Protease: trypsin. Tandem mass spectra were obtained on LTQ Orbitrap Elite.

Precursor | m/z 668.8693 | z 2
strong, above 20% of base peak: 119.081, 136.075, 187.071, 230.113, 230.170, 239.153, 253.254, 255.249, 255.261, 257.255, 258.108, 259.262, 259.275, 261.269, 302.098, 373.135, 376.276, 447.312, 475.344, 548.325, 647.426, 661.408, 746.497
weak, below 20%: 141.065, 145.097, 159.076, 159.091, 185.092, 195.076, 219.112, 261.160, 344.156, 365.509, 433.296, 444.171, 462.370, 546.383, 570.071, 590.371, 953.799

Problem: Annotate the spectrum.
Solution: y(1) +K(+229.16) 376.276 | y(2) +A 447.312 | y(3) +V 546.383 | y(4) +T 647.426 | y(5) +V 746.497 | b(2) +AD 187.071 | b(3) +A 258.108 | b(4) +D 373.135 | b(5) +A 444.171 | a(2) 159.076 | a(3) 230.113 | internal-DAD 302.098 | intact tag 230.170

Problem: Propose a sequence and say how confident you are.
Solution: ADADAFVTVAK(+229.16)
Estimated probability: 99%

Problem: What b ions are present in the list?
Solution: b2, b3, b4 and b5.

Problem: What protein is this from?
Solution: E1 ubiquitin-activating enzyme (MGAL_10B049942, A0A8B6GA17), residues 343 to 353.

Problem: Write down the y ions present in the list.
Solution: y1, y2, y3, y4 and y5.